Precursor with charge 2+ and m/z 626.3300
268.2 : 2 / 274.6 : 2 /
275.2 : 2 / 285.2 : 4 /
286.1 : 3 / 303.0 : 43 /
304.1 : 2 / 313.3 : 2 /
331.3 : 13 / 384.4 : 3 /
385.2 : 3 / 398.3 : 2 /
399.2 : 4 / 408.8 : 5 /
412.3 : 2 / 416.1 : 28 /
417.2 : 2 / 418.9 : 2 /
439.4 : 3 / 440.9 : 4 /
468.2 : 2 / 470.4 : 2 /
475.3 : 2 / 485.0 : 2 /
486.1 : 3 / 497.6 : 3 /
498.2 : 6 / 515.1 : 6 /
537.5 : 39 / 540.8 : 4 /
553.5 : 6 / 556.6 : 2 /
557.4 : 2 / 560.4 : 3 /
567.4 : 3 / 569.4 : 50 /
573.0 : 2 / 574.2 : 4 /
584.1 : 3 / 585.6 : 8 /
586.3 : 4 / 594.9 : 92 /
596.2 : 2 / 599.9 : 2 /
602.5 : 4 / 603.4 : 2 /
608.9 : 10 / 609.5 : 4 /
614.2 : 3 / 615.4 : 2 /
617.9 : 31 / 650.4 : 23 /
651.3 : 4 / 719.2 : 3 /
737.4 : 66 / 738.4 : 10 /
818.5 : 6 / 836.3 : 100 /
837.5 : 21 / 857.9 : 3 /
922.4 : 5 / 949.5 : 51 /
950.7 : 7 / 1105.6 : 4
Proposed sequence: NGMIVSPHPTAK
P(correct): 99%
Theoretical neutral mass: 1250.6441 Da
Intensity explained: 55%
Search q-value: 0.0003
Observed mass: 1250.645 Da
Stretches of unproven order: I4-V5, P7-K12
Fragment matches:
  303.0 b3
  416.1 b4 or y4
  475.3 y9 2+
  498.2 b5-NH3
  515.1 b5
  540.8 y10 2+
  569.4 y11 2+
  574.2 a6
  584.1 b6-H2O
  650.4 y6
  651.3 y6 13C
  737.4 y7
  738.4 y7 13C
  836.3 y8 or b8
  949.5 y9
  950.7 y9 13C

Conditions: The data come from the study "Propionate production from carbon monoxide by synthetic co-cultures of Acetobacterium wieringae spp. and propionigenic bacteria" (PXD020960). Species listed for the study: Acetobacterium wieringae and Anaerotignum neopropionicum DSM 3847. Sample details: strain: Acetobacterium wieringae strain JM + Anaerotignum neopropionicum DSM 3847; material: cell pellet; treatment: carbon monoxide with 20 mM acetate; medium: basal medium with 1 mM formate, 0.1 g/L yeast extract, 20 mM acetate, CO/N2/CO2 (50:30:20) headspace; time: day 4; extract: SDS lysate, in-gel trypsin digest; fraction: gel slice 1. Digest: trypsin. Acquired on LTQ Orbitrap with CID. Expect fragment mass errors of up to 0.5 m/z.